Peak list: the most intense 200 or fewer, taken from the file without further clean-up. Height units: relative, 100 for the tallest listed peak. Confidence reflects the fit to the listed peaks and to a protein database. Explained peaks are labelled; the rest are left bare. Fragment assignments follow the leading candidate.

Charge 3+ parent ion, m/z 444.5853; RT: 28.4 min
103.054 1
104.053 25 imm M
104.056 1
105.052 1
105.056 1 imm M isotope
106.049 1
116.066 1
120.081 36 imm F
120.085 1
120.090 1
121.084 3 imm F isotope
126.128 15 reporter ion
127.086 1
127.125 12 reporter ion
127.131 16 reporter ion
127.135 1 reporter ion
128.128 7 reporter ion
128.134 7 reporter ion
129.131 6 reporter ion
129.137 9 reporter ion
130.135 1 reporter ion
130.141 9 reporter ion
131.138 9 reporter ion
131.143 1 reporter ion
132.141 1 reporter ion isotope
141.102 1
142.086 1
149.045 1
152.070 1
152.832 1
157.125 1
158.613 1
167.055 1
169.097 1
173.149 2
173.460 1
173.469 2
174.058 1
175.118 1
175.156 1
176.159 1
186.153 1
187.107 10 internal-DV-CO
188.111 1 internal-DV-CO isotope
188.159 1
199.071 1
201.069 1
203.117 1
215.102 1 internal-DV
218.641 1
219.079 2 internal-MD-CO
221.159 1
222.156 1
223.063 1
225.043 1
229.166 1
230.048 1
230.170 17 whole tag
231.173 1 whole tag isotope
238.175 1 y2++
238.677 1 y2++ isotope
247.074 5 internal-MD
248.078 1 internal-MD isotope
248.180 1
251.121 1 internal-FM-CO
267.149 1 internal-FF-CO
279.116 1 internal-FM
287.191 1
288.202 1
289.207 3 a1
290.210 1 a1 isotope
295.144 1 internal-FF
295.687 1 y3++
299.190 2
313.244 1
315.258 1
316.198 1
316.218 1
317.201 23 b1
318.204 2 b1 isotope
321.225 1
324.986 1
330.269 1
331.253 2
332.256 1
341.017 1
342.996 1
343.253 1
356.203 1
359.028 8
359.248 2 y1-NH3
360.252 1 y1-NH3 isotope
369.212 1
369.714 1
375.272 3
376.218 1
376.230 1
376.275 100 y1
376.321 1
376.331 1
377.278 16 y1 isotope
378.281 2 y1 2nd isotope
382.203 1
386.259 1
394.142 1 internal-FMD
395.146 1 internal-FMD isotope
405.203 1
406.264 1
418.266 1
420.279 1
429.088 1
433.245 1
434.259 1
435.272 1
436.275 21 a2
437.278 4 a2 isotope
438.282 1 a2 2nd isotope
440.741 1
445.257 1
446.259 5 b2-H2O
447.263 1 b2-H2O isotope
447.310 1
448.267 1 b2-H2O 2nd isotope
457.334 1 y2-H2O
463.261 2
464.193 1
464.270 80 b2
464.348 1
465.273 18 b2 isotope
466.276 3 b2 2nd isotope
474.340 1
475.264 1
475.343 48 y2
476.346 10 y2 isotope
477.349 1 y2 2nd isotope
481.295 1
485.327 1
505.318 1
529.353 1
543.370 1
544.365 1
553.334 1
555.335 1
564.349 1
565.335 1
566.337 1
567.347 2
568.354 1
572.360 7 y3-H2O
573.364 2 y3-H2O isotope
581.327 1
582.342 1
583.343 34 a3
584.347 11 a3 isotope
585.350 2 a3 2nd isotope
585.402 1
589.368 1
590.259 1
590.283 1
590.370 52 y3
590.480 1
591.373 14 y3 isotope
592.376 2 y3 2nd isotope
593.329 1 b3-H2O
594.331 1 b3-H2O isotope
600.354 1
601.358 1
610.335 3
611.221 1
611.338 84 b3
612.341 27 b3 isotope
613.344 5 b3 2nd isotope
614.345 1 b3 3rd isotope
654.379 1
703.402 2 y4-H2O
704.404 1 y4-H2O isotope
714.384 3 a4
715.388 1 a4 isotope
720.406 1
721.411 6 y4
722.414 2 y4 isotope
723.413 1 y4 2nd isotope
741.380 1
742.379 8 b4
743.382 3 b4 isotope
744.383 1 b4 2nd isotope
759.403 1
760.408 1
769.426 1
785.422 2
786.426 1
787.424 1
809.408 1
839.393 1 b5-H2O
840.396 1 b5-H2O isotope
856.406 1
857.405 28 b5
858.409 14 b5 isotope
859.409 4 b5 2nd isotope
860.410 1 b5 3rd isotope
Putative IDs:
* (tmt)-SFFMDVK(tmt) (secure, 99%)
PTMs: a TMT 6/10/11-plex tag on the N-terminus and a TMT 6/10/11-plex tag on K7
Theoretical neutral mass: 1330.7361 Da
Explained intensity: 92%
Backbone bonds with an ion: 6 of 6
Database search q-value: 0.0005
From protein: Ribosomal protein s27-like protein (CTHT_0014630, G0S1S4)
Organism: Chaetomium thermophilum
Precursor neutral mass: 1330.734 Da
Order taken from the database: none

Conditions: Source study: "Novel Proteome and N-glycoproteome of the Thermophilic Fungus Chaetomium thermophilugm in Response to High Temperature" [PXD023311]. Sample source (organism): Thermochaetoides thermophila. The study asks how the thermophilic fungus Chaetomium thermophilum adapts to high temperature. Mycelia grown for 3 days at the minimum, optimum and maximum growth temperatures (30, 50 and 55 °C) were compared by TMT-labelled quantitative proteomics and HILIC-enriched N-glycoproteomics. Experimental condition: strain: CGMCC 3.17990; material: mycelium; medium: CCM medium; time: 3 days growth; temperature: 30, 50 and 55 °C mixed in one TMT set; fraction: 16. The peptides result from digestion with trypsin. Data were collected with HCD fragmentation on Q Exactive Plus.